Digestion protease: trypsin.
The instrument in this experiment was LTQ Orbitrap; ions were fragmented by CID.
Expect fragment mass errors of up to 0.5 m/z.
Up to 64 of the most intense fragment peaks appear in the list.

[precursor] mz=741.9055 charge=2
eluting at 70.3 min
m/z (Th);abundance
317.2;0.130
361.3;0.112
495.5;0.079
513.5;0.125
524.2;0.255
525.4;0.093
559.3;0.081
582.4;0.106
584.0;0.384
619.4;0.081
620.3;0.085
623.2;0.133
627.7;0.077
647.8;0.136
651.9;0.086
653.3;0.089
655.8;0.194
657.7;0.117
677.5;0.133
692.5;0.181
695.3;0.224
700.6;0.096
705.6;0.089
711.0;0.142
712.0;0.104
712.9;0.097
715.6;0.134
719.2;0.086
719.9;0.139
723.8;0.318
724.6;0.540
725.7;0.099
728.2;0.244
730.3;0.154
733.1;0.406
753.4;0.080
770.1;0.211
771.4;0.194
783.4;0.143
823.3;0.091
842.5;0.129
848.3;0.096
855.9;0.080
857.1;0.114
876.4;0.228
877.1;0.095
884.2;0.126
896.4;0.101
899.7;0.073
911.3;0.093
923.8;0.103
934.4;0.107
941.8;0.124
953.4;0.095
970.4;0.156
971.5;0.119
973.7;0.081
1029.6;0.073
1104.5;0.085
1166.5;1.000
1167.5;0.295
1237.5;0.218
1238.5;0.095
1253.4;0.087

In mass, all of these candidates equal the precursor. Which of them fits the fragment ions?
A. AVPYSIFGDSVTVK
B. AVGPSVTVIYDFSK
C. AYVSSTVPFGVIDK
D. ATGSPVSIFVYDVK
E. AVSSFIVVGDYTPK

D, sequence ATGSPVSIFVYDVK.

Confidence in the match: very high
Marked peaks:
mz,ion
524.2,y4
584.0,y10++
623.2,y5
627.7,y11++
655.8,y12++
695.3,b8-H2O
733.1,p-H2O++
953.4,y8-NH3
970.4,y8
971.5,y8 isotope
1104.5,b11-H2O
1166.5,y10
1167.5,y10 isotope
1237.5,b12
1238.5,b12 isotope
1253.4,y11